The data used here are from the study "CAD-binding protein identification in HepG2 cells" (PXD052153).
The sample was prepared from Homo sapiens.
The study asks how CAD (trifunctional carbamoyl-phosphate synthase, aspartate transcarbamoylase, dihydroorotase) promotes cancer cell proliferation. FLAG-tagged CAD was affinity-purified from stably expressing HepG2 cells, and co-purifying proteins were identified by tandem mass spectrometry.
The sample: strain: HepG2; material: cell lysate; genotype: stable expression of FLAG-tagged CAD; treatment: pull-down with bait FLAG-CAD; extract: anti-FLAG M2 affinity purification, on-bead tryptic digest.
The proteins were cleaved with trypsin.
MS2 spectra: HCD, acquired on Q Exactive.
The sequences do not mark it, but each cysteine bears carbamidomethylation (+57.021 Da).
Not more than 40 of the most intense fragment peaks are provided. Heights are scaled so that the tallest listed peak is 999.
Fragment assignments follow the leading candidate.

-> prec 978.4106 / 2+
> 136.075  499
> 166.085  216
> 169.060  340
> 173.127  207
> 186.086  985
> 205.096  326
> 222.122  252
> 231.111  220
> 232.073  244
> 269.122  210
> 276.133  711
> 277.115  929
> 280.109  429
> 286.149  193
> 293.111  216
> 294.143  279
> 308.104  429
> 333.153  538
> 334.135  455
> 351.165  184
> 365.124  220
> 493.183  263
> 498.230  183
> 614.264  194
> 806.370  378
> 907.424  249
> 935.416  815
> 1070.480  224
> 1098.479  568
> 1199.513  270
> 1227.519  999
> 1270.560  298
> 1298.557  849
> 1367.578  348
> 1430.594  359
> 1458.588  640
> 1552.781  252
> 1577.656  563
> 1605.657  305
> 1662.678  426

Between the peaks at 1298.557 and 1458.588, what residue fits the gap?
The distance between the peaks is 160.031, which fits the residue mass of cysteine (C) with carbamidomethylation, 160.031.

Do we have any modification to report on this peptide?
No.

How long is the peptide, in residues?
The peptide has 16 residues.

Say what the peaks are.
ion	m/z
b(10)	1227.519
internal-GQ	186.086
y(2)-17	277.115
b(11)	1298.557
b(8)	935.416
y(2)-18	276.133
b(12)	1458.588
b(9)	1098.479
a(13)	1577.656
y(3)-18	333.153
Y immonium	136.075
y(3)-17	334.135
internal-CF-28	280.109
internal-CF	308.104
b(14)	1662.678
b(7)	806.370
a(12)	1430.594
internal-FG	205.096
b(13)	1605.657
a(11)	1270.560
y(2)	294.143
internal-CFGQ	493.183
a(8)	907.424
internal-AC	232.073
a(9)	1070.480
internal-CFG	365.124
y(1)	166.085
internal-EY	293.111
b(2)-17	269.122
b(10)^2+	614.264
b(2)	286.149
y(3)	351.165
y(4)	498.230

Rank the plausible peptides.
ERFGSTQEYEACFGQF (near certain)

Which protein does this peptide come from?
Multifunctional protein CAD (CAD, P27708), residues 2150 to 2165.

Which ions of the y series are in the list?
y1, y2, y3 and y4.